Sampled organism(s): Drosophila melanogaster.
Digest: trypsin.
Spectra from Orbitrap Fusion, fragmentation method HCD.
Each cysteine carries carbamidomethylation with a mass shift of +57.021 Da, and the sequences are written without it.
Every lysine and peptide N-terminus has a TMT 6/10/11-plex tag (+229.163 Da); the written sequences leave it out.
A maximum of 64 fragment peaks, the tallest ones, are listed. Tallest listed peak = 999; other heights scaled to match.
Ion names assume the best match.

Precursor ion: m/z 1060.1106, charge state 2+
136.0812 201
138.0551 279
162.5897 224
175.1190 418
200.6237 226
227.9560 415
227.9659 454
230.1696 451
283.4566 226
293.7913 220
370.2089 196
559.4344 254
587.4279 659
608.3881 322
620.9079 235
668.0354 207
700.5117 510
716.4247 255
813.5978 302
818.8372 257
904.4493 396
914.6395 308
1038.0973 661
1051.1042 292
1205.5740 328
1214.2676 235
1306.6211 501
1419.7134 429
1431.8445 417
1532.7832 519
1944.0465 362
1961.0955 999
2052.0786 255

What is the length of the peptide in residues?
A total of 15 residues.

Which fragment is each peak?
175.12 y1 +R, 904.45 y8, 1205.57 y11 +ATE, 1306.62 y12 +T, 1419.71 y13 +L, 1532.78 y14 +L, 587.43 b1 +K, 700.51 b2 +L, 813.60 b3 +L, 914.64 b4 +T, 608.39 b7++ +ATE, 1431.84 b9 +SE, 716.42 b9++, 559.43 a1, 1051.10 precursor-H2O++, 230.17 whole tag

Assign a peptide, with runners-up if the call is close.
KLLTATESEVATQNR
Reliability: very high

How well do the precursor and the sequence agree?
m/z calculated: 1060.1098. Resulting error: +0.8 ppm.

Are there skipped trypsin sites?
1 missed: after K1.